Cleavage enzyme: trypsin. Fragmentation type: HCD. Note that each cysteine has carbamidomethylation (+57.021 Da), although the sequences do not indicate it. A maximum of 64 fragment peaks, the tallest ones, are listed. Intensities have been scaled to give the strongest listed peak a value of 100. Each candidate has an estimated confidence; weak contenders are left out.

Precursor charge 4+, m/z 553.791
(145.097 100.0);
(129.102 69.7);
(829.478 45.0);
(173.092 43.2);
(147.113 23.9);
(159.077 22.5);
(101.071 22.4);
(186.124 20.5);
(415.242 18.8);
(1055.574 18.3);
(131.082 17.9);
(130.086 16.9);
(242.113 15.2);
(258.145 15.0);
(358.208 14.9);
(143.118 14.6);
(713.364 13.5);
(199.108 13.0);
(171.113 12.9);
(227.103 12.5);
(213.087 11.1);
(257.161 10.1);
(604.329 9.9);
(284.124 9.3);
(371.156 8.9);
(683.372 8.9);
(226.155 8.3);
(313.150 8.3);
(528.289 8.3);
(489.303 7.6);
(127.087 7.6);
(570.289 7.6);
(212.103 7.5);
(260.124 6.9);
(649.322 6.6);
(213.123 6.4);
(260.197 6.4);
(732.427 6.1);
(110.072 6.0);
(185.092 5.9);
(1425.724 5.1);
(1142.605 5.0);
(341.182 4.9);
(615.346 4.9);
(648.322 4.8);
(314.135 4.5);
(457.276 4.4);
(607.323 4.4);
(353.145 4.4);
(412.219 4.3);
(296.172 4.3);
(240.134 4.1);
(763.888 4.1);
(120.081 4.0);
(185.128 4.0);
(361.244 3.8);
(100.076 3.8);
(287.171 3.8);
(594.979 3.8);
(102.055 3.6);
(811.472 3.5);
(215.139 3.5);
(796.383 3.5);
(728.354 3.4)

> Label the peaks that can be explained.
101.071 [immonium Q], 102.055 [immonium E], 129.102 [y1-H2O], 130.086 [y1-NH3], 131.082 [int. AS-CO], 143.118 [int. AV-CO], 145.097 [a2], 147.113 [y1], 159.077 [int. AS], 171.113 [int. AV], 173.092 [b2], 185.092 [int. SP], 186.124 [int. GK], 199.108 [int. TP], 213.087 [int. PD], 215.139 [int. TL], 226.155 [int. PK], 227.103 [int. PE], 240.134 [int. SAV-H2O], 242.113 [b3-H2O], 257.161 [int. AGK], 258.145 [int. SAV], 260.124 [b3], 260.197 [y2], 284.124 [int. PDA], 287.171 [int. GKT], 313.150 [b4-H2O], 314.135 [int. TPD], 341.182 [int. PKD], 358.208 [int. AGKT], 361.244 [y3], 371.156 [int. PDAS], 412.219 [b5-H2O], 415.242 [y7++], 489.303 [y4], 528.289 [y9++], 570.289 [b13-H2O++], 594.979 [y17+++], 604.329 [y5], 607.323 [y11++], 683.372 [int. PKDQTL], 713.364 [y13++], 732.427 [y6], 763.888 [y14++], 811.472 [y7-H2O], 829.478 [y7], 1055.574 [y9], 1142.605 [y10], 1425.724 [y13]

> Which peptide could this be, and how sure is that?
TASAVAGKTPDASPEPKDQTLK - 0.99

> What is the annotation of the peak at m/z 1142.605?
mz=1142.605; ion=y10; description=the last 10 residues (SPEPKDQTLK), charge 1+

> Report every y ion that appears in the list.
y1, y2, y3, y4, y5, y6, y7, y9, y10, y11, y13, y14 and y17.